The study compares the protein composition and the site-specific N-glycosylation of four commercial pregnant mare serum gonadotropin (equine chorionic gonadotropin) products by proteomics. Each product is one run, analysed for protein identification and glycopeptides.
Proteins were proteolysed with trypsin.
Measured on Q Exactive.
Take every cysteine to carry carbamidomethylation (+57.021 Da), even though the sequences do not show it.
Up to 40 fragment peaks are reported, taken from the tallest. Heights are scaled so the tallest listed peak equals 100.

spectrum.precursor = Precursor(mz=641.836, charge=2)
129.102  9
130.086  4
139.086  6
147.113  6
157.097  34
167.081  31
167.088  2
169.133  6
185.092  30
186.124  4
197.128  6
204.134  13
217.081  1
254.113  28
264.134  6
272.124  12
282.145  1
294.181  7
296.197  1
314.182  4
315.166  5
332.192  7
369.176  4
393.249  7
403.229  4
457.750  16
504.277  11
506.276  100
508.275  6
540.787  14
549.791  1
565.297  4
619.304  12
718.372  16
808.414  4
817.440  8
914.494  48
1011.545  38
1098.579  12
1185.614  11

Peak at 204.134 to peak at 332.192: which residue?
For a gap of 128.058, the match is glutamine (Q), with residue mass 128.059.

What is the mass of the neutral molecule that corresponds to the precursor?
M = (m/z − 1.00728) × 2 = 1281.657 Da.

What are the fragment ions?
- y1, 147.113
- y2, 204.134
- y3, 332.192
- y4, 403.229
- y5, 504.277
- y6, 619.304
- y7, 718.372
- y8, 817.440
- y9, 914.494
- y9^2, 457.750
- y10, 1011.545
- y10^2, 506.276
- y11, 1098.579
- y11^2, 549.791
- y12, 1185.614
- b2, 185.092
- b3, 272.124
- b4, 369.176
- b6, 565.297
- y1-H2O, 129.102
- y1-NH3, 130.086
- y2-H2O, 186.124
- y3-H2O, 314.182
- y3-NH3, 315.166
- y11-H2O^2, 540.787
- b2-H2O, 167.081
- b3-H2O, 254.113
- a2, 157.097
- int. PV-CO, 169.133
- int. PV, 197.128
- int. DT, 217.081
- int. SPP-H2O, 264.134
- int. SPP, 282.145
- int. PPV, 294.181
- int. PVV, 296.197
- int. PPVV, 393.249
- int. PPVVD, 508.275

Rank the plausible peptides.
PSSPPVVDTAQGK
How sure: confident
Competing matches: n/a

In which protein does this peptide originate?
Carboxylic ester hydrolase (LOC100050992, A0A3Q2HQV6), residues 65 to 77; it is shared, with other genes numbering 5.